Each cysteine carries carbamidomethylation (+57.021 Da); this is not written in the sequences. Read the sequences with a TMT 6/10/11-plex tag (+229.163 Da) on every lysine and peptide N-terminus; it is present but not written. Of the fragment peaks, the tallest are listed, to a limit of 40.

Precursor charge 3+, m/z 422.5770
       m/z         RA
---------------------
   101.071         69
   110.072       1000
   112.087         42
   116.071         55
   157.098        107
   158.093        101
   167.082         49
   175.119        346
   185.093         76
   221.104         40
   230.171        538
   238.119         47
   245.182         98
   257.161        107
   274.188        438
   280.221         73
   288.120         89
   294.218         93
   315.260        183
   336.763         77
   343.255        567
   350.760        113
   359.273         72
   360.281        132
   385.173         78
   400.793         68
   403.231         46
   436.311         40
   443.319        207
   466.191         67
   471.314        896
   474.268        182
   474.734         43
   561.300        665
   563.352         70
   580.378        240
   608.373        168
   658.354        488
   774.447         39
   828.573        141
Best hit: LQHPSAEVR [almost certain, 99%]
Modified residues: only the fixed ones; Chemical formula: C52[13C]4H93N16[15N]O16; Calculated mass: 1264.7091 Da; Precursor mass error: +0.1 ppm; Share of listed intensity explained: 85%; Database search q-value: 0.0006; From protein: HEAT repeat-containing protein 3 (HEATR3, Q7Z4Q2); Protein positions: 47-55; Observed mass: 1264.709 Da
Explained peaks: 175.119 = y1 +R, 274.188 = y2 +V, 403.231 = y3 +E, 474.268 = y4 +A, 561.300 = y5 +S, 658.354 = y6 +P, 343.255 = b1 +L, 471.314 = b2 +Q, 608.373 = b3 +H, 158.093 = y1-17, 257.161 = y2-17, 774.447 = b5-18, 315.260 = a1, 443.319 = a2, 580.378 = a3, 157.098 = int(PS-28), 167.082 = int(PS-18), 185.093 = int(PS), 288.120 = int(SAE), 385.173 = int(PSAE), 101.071 = imm(Q), 110.072 = imm(H), 112.087 = imm(R-17), 230.171 = whole tag

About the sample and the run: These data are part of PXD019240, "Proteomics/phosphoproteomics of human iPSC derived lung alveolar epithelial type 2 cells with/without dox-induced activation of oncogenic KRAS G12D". Taxonomy: Homo sapiens. Protease for the digest: trypsin. The instrument was Q Exactive HF-X. Fragment m/z values are singly charged equivalents where a charge could be assigned, and as recorded otherwise.